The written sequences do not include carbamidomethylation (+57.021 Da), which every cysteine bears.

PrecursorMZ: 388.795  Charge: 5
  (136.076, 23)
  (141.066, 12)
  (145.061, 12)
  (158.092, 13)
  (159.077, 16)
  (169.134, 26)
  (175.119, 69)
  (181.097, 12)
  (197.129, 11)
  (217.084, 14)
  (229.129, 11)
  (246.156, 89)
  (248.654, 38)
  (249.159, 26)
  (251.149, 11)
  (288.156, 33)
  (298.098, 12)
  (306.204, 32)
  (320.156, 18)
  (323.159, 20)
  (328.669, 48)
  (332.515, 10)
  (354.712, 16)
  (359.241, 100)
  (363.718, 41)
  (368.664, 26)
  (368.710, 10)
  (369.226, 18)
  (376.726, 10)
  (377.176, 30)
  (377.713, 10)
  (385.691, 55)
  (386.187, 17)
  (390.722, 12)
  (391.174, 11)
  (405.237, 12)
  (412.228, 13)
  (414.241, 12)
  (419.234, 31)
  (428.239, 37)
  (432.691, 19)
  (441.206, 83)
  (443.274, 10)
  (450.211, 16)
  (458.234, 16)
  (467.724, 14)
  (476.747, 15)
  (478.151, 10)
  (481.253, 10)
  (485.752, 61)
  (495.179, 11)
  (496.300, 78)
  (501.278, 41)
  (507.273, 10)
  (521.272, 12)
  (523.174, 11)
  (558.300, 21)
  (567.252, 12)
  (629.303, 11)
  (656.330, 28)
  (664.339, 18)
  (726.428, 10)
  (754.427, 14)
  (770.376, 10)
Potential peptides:
1. DGTRKPVTDAENCHLAR (0.99)
Formula: C78H130N28O28S
Explained intensity: 66%
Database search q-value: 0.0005
From protein: Serotransferrin (TF, Q29443)
Protein's organism: Bos taurus
Measured neutral mass: 1938.939 Da
Explained peaks:
* 141.066 = internal GT-H2O
* 145.061 = a2
* 158.092 = y1-NH3
* 159.077 = internal GT
* 169.134 = internal PV-CO
* 175.119 = y1
* 197.129 = internal PV
* 217.084 = internal TD
* 229.129 = y2-NH3
* 246.156 = y2
* 248.654 = y4^2
* 251.149 = internal HL
* 298.098 = internal CH
* 320.156 = y5-NH3^2
* 328.669 = y5^2
* 359.241 = y3
* 368.710 = b7-H2O^2
* 377.176 = y6-NH3^2
* 377.713 = b7^2
* 385.691 = y6^2
* 419.234 = b8-H2O^2
* 428.239 = b8^2
* 441.206 = y7-H2O^2
* 443.274 = internal GTRK
* 450.211 = y7^2
* 476.747 = b9-H2O^2
* 485.752 = b9^2
* 496.300 = y4
* 521.272 = b10^2
* 558.300 = b5
* 656.330 = y5
* 726.428 = a7
* 754.427 = b7
* 770.376 = y6

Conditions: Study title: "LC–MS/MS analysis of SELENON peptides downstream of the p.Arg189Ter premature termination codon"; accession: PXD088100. Derived from Homo sapiens. Conditions of this sample: strain: HEK293; material: cultured cells; genotype: expressing wild-type SELENON (FLAG-tagged); treatment: sodium selenite; dose: 1 µM; extract: FLAG immunoprecipitation, gel-separated. enzyme=trypsin. The spectra come from Q Exactive, and fragmentation was by HCD.